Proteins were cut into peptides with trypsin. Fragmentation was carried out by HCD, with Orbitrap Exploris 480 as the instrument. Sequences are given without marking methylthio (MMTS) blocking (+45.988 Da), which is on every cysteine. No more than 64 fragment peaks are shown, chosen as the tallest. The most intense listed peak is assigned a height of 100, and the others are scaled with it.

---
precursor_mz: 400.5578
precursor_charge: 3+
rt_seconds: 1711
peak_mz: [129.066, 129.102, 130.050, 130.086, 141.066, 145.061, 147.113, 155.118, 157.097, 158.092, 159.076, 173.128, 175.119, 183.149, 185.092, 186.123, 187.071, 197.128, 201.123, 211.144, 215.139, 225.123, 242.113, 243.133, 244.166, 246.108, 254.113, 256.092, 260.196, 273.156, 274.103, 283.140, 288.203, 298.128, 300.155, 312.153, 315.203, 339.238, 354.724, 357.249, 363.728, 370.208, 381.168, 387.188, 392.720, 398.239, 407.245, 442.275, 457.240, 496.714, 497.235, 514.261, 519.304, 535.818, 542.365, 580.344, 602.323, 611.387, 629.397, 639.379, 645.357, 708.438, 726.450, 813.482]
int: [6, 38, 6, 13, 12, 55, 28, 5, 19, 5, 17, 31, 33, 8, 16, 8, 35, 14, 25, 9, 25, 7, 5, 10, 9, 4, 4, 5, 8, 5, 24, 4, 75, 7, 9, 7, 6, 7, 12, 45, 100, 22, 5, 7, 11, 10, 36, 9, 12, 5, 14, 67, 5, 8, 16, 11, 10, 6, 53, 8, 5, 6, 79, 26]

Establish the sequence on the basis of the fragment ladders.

Since the precursor at m/z 400.5578 has charge 3+, its neutral mass is 1198.652 Da.

Reading from the C-terminal end, the y series starts at water plus a proton (19.018):
y1 147.113: +128.095 = K
y2 260.196: +113.083 = L/I
y3 357.249: +97.053 = P
y5 542.365: +185.116 = a gap that may be G + K (this step gives no order)
y6 629.397: +87.032 = S
y7 726.450: +97.053 = P
y8 813.482: +87.032 = S
From the last y ion up to MH+: 386.18 = an unassigned stretch

b ladder as read from the N-terminus, with a proton (1.007) as the base:
b2 145.061: +144.054 = a gap that may be G + S (this step gives no order)
b3 274.103: +129.042 = E
b4 387.188: +113.085 = L/I

What the steps support is <gap 144.054>ELSPS<gap 185.116>PLK; they leave the rest open. Any L could be I.

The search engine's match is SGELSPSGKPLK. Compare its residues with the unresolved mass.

144.054 Da is SG, whose residues add up to 144.053.
185.116 Da is GK, whose residues add up to 185.116.
Calculated mass 1198.656 Da; observed 1198.652 Da.

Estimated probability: 99%
Labelled peaks:
147.113  y1+
260.196  y2+
357.249  y3+
542.365  y5+
629.397  y6+
315.203  y6++
726.450  y7+
363.728  y7++
813.482  y8+
407.245  y8++
145.061  b2+
274.103  b3+
387.188  b4+
129.102  y1-H2O+
130.086  y1-NH3+
339.238  y3-H2O+
611.387  y6-H2O+
708.438  y7-H2O+
354.724  y7-H2O++
398.239  y8-H2O++
519.304  y10-H2O++
256.092  b3-H2O+
246.108  a3+
157.097  int. SP-CO
159.076  int. GE-CO
173.128  int. LS-CO
183.149  int. PL-CO
185.092  int. SP
186.123  int. GK
187.071  int. GE
201.123  int. LS
211.144  int. PL
215.139  int. EL-CO
225.123  int. EL-H2O
242.113  int. PSG
243.133  int. EL
273.156  int. SGK
300.155  int. GEL
370.208  int. PSGK
580.344  int. PSGKPL